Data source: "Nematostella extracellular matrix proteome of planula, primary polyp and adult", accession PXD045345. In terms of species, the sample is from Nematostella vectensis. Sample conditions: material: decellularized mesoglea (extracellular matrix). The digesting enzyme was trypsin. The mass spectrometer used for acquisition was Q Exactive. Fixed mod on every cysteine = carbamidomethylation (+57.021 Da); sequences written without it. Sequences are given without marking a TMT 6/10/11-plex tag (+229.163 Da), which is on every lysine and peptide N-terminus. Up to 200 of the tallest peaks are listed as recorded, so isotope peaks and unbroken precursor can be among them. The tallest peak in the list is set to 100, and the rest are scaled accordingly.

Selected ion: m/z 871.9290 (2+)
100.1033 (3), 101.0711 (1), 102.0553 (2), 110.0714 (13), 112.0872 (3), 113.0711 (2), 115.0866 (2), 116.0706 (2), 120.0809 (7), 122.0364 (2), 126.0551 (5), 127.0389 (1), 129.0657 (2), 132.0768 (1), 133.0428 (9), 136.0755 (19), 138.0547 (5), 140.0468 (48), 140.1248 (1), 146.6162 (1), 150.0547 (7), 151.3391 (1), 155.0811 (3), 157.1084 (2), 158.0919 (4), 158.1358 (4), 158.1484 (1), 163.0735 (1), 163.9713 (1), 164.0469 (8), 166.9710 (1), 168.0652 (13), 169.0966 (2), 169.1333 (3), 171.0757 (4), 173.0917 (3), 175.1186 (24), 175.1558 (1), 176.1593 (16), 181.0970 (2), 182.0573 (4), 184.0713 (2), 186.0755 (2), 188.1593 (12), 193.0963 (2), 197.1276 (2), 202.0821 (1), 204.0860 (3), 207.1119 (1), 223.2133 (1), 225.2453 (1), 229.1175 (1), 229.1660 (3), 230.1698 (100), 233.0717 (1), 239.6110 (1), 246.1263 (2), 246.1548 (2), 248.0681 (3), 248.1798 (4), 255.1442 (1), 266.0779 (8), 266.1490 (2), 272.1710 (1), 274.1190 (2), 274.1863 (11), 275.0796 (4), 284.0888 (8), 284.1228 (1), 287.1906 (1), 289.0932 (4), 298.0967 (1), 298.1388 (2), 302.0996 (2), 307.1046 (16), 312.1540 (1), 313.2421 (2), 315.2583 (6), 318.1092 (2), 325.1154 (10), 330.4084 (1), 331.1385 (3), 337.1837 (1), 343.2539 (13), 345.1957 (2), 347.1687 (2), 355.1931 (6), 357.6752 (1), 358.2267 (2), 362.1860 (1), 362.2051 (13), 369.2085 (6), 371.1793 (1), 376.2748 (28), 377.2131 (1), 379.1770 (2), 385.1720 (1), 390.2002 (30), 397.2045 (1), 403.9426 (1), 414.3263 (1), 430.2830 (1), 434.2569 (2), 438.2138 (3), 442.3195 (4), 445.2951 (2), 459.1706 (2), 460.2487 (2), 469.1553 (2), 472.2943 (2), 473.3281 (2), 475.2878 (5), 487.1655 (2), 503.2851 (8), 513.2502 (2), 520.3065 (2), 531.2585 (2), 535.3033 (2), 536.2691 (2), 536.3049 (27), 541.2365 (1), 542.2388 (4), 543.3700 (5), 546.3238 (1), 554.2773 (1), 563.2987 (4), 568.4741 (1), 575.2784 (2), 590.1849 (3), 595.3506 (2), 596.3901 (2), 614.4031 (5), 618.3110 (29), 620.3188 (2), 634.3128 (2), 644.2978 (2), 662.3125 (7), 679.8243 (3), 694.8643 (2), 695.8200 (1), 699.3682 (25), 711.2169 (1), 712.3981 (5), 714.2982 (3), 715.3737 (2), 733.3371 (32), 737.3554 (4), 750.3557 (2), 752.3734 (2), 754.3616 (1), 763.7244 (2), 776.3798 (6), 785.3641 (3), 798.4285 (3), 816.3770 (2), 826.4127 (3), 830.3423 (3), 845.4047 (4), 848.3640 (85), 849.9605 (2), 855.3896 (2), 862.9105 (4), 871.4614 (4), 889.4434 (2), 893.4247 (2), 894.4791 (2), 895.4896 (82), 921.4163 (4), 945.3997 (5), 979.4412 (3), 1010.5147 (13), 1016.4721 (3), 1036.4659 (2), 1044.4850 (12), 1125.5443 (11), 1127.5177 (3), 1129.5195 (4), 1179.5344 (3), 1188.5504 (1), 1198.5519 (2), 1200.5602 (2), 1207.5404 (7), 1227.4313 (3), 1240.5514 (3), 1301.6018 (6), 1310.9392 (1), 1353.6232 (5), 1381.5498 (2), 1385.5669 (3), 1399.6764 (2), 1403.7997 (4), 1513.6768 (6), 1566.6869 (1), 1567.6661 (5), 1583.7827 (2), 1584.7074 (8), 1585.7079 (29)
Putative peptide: CLDDDPVYCK, probability 0.99
Modified residues: only the fixed ones
Calculated mass: 1741.8421 Da
Mass error: +0.8 ppm
Matched intensity: 47%
Backbone bonds with an ion: 9 of 9
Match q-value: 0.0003
What each peak is: 133.0428 immonium C(cam), 136.0755 immonium Y, 169.1333 int PV-28, 197.1276 int PV, 229.1175 int LD, 230.1698 intact tag, 312.1540 int DPV, 362.2051 a1, 376.2748 y1, 390.2002 b1, 459.1706 int LDDD, 475.2878 a2, 503.2851 b2, 536.3049 y2, 618.3110 b3, 699.3682 y3, 733.3371 b4, 798.4285 y4, 848.3640 b5, 895.4896 y5, 1010.5147 y6, 1044.4850 b7, 1125.5443 y7, 1207.5404 b8